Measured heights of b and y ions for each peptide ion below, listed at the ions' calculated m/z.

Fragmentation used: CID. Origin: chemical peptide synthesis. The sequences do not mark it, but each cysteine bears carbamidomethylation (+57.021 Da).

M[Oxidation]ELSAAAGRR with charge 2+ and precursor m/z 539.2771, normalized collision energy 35
175.119,8 (y1);
265.662,1 (y5++);
277.085,6 (b2);
301.180,2 (y6++);
331.220,1 (y2);
344.696,4 (y7++);
388.242,3 (y3);
390.169,9 (b3);
401.238,53 (y8++);
452.221,2 (b9++);
459.279,8 (y4);
465.759,7 (y9++);
477.201,4 (b4);
530.316,100 (y5);
548.238,1 (b5);
601.353,3 (y6);
619.276,2 (b6);
688.385,5 (y7);
690.313,2 (b7);
747.334,1 (b8);
801.469,2 (y8);
903.435,15 (b9);
930.512,3 (y9)

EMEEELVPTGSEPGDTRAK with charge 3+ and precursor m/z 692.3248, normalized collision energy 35
218.150,1 (y2);
238.153,1 (y4++);
261.090,1 (b2);
324.177,1 (y6++);
374.251,1 (y3);
390.133,1 (b3);
437.225,1 (y8++);
475.299,2 (y4);
480.741,1 (y9++);
509.252,2 (y10++);
519.176,1 (b4);
559.775,1 (y11++);
590.326,1 (y5);
608.302,100 (y12++);
647.347,1 (y6);
648.218,2 (b5);
657.836,58 (y13++);
714.378,44 (y14++);
744.400,12 (y7);
761.302,3 (b6);
778.899,22 (y15++);
843.421,29 (y16++);
860.371,4 (b7);
873.442,1 (y8);
907.942,20 (y17++);
957.423,1 (b8);
964.931,1 (b18++);
973.462,1 (y18++);
1017.496,1 (y10);
1058.471,1 (b9);
1115.493,1 (b10);
1215.596,1 (y12);
1331.567,1 (b12);
1600.668,1 (b15)

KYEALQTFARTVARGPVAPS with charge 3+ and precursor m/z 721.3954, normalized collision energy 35
203.103,1 (y2);
211.108,1 (b3++);
274.140,1 (y3);
292.166,1 (b2);
303.168,1 (b5++);
342.195,1 (y7++);
367.198,1 (b6++);
373.208,1 (y4);
421.208,1 (b3);
427.248,1 (y9++);
470.261,1 (y5);
477.772,1 (y10++);
491.256,1 (b8++);
492.245,1 (b4);
527.282,1 (y6);
555.823,1 (y11++);
591.341,2 (y12++);
604.825,1 (b10++);
605.329,2 (b5);
655.349,3 (b11++);
664.875,3 (y13++);
683.383,1 (y7);
715.399,4 (y14++);
733.388,1 (b6);
740.401,1 (b13++);
754.421,4 (y8);
779.428,9 (y15++);
818.452,2 (b14++);
834.436,1 (b7);
835.970,11 (y16++);
846.963,1 (b15++);
853.489,1 (y9);
871.489,23 (y17++);
895.489,1 (b16++);
936.010,56 (y18++);
945.023,4 (b17++);
954.537,1 (y10);
980.542,22 (b18++);
981.504,8 (b8);
1017.542,100 (y19++);
1029.068,1 (b19++);
1052.541,1 (b9);
1110.638,1 (y11);
1181.675,1 (y12);
1208.642,1 (b10);
1408.758,1 (b12);
1479.795,1 (b13)

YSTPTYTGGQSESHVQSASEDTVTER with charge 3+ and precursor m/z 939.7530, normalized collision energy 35
352.150,1 (b3);
405.209,4 (y3);
425.201,1 (y7++);
449.203,1 (b4);
468.717,1 (y8++);
504.236,2 (y9++);
504.278,2 (y4);
550.251,2 (b5);
605.325,10 (y5);
611.781,2 (y11++);
661.315,1 (y12++);
713.314,2 (b6);
720.352,5 (y6);
729.845,3 (y13++);
748.818,1 (b14++);
773.361,11 (y14++);
798.352,2 (b15++);
814.362,2 (b7);
837.882,5 (y15++);
849.395,3 (y7);
862.382,5 (b16++);
871.383,2 (b8);
881.398,13 (y16++);
905.898,2 (b17++);
945.427,1 (y17++);
973.938,9 (y18++);
984.932,2 (b19++);
1002.449,36 (y19++);
1007.464,8 (y9);
1049.453,2 (b20++);
1052.973,53 (y20++);
1056.463,4 (b10);
1094.496,9 (y10);
1106.967,4 (b21++);
1134.504,30 (y21++);
1143.495,2 (b11);
1157.491,2 (b22++);
1185.028,8 (y22++);
1207.025,2 (b23++);
1222.555,8 (y11);
1233.554,100 (y23++);
1257.549,1 (b24++);
1272.538,1 (b12);
1284.078,10 (y24++);
1321.623,4 (y12);
1322.070,4 (b25++);
1458.682,1 (y13);
1545.714,1 (y14);
1595.697,1 (b15);
1881.825,1 (b18)

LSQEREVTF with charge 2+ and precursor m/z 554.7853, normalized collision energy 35
166.086,13 (y1);
201.123,5 (b2);
267.134,60 (y2);
307.666,1 (b5++);
326.177,2 (y5++);
329.182,1 (b3);
366.202,2 (y3);
372.188,4 (b6++);
390.698,1 (y6++);
421.722,4 (b7++);
454.727,25 (y7++);
458.225,19 (b4);
472.246,74 (b8++);
495.245,3 (y4);
498.243,5 (y8++);
614.326,4 (b5);
651.346,6 (y5);
743.368,7 (b6);
780.389,7 (y6);
842.437,100 (b7);
908.447,8 (y7);
943.484,39 (b8);
995.479,3 (y8)

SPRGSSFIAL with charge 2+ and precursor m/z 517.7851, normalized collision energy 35
185.092,1 (b2);
203.139,15 (y2);
243.127,1 (b5++);
316.223,2 (y3);
341.193,1 (b3);
360.177,1 (b7++);
398.215,1 (b4);
416.719,18 (b8++);
452.238,100 (b9++);
463.292,1 (y4);
474.269,1 (y9++);
485.247,2 (b5);
550.324,1 (y5);
572.279,1 (b6);
637.356,1 (y6);
694.377,1 (y7);
719.347,7 (b7);
832.431,39 (b8);
850.478,1 (y8);
903.468,10 (b9);
947.531,1 (y9)

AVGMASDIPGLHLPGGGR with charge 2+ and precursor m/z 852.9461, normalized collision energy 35
289.162,3 (y3);
346.183,1 (y4);
359.175,4 (b4);
430.212,5 (b5);
432.246,4 (y9++);
443.236,40 (y5);
480.772,6 (y10++);
517.244,4 (b6);
537.314,5 (y11++);
556.320,15 (y6);
575.290,4 (b12++);
632.271,18 (b7);
638.344,9 (y13++);
680.358,4 (b14++);
693.379,20 (y7);
737.380,7 (b16++);
739.383,16 (y15++);
745.355,20 (b8);
767.893,24 (y16++);
806.463,6 (y8);
842.408,5 (b9);
863.485,8 (y9);
899.429,6 (b10);
960.537,100 (y10);
1012.513,6 (b11);
1073.621,30 (y11);
1149.572,14 (b12);
1188.648,7 (y12);
1262.656,45 (b13);
1275.680,9 (y13);
1346.718,5 (y14);
1359.709,3 (b14);
1416.730,1 (b15);
1473.752,1 (b16);
1477.758,1 (y15);
1530.773,3 (b17);
1534.779,1 (y16)

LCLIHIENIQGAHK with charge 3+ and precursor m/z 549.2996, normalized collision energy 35
178.108,1 (y3++);
206.619,1 (y4++);
270.648,1 (y5++);
274.122,13 (b2);
284.172,1 (y2);
319.178,1 (b5++);
327.190,1 (y6++);
355.209,1 (y3);
375.720,1 (b6++);
384.212,2 (y7++);
387.206,6 (b3);
412.230,9 (y4);
440.241,4 (b7++);
448.733,2 (y8++);
497.263,4 (b8++);
500.290,3 (b4);
505.275,7 (y9++);
540.289,19 (y5);
553.805,1 (b9++);
573.804,11 (y10++);
617.834,3 (b10++);
630.346,25 (y11++);
637.349,5 (b5);
646.345,1 (b11++);
653.373,3 (y6);
681.864,1 (b12++);
686.888,100 (y12++);
750.393,9 (b13++);
750.433,9 (b6);
766.904,49 (y13++);
767.416,49 (y7);
879.476,3 (b7);
896.458,5 (y8);
993.519,5 (b8);
1009.543,2 (y9);
1106.603,2 (b9);
1146.601,1 (y10);
1234.661,1 (b10);
1362.720,1 (b12)